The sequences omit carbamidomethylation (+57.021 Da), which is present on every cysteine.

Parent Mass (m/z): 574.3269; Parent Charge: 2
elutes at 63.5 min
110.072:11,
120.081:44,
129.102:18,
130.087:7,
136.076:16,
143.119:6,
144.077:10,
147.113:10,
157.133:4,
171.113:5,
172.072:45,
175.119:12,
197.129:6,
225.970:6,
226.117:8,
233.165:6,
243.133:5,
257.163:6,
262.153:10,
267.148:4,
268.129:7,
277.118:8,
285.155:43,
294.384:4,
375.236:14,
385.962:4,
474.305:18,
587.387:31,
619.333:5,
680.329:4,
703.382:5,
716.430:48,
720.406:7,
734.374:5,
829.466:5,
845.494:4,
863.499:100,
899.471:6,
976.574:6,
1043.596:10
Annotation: 175.119 y1 +R, 262.153 y2 +S, 375.236 y3 +I, 474.305 y4 +V, 587.387 y5 +L, 716.430 y6 +E, 863.499 y7 +F, 976.574 y8 +L, 172.072 b2 +NG, 285.155 b3 +L, 845.494 y7-H2O, 267.148 b3-H2O, 268.129 b3-NH3, 144.077 a2, 257.163 a3, 143.119 int. GL-CO, 171.113 int. GL, 243.133 int. EL, 277.118 int. FE, 120.081 immonium F
Interpretation: NGLFELVISR, secure
PTMs: none
Formula: C52H86N14O15
Bonds covered: 8 of 9
Measured neutral mass: 1146.639 Da

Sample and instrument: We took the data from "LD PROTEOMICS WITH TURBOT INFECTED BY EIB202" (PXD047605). Sample organism: Scophthalmus maximus. Sample conditions: material: liver lipid droplets; time: 48 hours post-injection; treatment: PBS injection (control). Peptides were produced with trypsin as the protease. The measurements used Q Exactive HF as the mass spectrometer and HCD for fragmentation.